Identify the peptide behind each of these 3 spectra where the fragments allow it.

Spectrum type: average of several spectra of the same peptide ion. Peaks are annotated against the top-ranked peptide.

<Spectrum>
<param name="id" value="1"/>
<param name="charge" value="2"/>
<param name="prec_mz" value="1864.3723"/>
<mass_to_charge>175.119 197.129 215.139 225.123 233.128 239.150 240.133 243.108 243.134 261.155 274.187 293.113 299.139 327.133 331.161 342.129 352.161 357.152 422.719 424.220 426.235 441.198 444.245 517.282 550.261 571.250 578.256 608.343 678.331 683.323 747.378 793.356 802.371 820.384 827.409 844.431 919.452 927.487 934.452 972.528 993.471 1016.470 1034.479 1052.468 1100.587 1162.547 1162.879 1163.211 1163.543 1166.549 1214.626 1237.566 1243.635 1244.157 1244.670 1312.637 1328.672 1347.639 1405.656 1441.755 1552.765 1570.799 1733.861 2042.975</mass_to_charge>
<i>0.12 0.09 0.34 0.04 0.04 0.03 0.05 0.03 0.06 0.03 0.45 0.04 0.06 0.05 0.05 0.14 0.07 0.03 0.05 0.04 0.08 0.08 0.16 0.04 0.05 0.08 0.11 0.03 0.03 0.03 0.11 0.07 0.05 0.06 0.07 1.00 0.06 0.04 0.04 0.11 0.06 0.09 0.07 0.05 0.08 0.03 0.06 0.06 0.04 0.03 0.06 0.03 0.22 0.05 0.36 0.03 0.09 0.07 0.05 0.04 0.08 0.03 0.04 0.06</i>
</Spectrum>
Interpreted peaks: 175.12 = y1, 215.14 = a2, 225.12 = b2-H2O, 243.11 = internal NQ, 243.13 = b2, 274.19 = y2, 293.11 = internal YE, 299.14 = internal YY-CO, 327.13 = internal YY, 342.13 = internal PDE, 352.16 = internal HVD, 357.15 = internal NNQ, 441.20 = internal PDEV, 571.25 = internal PPFND, 578.26 = internal PDEVH, 683.32 = b6, 747.38 = y6, 802.37 = b7-H2O, 820.38 = b7, 827.41 = y7-NH3, 844.43 = y7, 919.45 = b8, 972.53 = y8, 1016.47 = b9-H2O, 1034.48 = b9, 1100.59 = y9, 1214.63 = y10, 1328.67 = y11, 1347.64 = y21++, 1441.76 = y12, 1570.80 = y13, 1733.86 = y14, 2042.98 = y16-NH3
Rank 1: EIPDEVHVDPYLC(+57.02)TYYYEINNQKPPFNDVR (confidence 99%)
Calculated mass: 3726.7301 Da
Cleavages seen: 16 of 29
Species: Escherichia coli

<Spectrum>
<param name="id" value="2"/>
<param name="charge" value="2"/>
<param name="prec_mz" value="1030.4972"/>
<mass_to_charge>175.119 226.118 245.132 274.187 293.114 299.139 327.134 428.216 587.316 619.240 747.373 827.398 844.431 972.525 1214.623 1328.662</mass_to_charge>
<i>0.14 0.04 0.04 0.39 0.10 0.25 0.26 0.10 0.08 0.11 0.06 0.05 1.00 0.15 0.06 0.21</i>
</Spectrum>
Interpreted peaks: 175.12 = y1, 245.13 = internal PF, 274.19 = y2, 293.11 = internal YE, 299.14 = a2, 327.13 = b2, 619.24 = b4, 747.37 = y6, 827.40 = y7-NH3, 844.43 = y7, 972.53 = y8, 1214.62 = y10, 1328.66 = y11
Rank 1: YYYEINNQKPPFNDVR (confidence 99%)
Calculated mass: 2058.9799 Da
Cleavages seen: 9 of 15
Species: Escherichia coli

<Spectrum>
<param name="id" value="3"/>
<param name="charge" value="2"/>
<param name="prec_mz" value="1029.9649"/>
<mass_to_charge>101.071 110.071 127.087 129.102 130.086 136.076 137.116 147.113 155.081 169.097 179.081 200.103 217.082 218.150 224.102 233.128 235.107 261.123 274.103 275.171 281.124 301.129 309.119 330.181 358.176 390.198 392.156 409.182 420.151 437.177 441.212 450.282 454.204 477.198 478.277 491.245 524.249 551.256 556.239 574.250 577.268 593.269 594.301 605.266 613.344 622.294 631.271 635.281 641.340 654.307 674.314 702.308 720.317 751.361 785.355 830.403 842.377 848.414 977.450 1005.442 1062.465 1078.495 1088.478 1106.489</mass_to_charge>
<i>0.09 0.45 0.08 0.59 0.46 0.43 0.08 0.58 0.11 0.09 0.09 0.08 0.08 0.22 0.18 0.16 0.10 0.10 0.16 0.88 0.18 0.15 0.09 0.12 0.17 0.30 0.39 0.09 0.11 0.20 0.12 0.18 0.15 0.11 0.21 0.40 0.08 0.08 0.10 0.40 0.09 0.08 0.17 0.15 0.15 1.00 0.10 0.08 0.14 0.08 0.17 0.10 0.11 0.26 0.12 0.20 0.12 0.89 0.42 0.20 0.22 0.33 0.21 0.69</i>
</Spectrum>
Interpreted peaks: 101.07 = Imm-Q, 129.10 = y1-H2O, 130.09 = y1-NH3, 136.08 = Imm-Y, 147.11 = y1, 200.10 = b2, 218.15 = y2, 274.10 = internal TDG, 275.17 = y3, 358.18 = internal PPY, 390.20 = y4, 477.20 = internal PYTD, 491.25 = y5, 574.25 = internal PPYTD, 631.27 = internal PPYTDG, 654.31 = y6, 751.36 = y7, 830.40 = y8-H2O, 848.41 = y8
Rank 1: AQGNM(+57.02)PAYGYTPPYTDGAK (confidence 80%); or (+57.02)-AQGNMPAYGYTPPYTDGAK (confidence 20%)
The doubt is over which residue is modified.
Species: Escherichia coli

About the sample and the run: Taxon: Escherichia coli. Tandem mass spectra were obtained by HCD.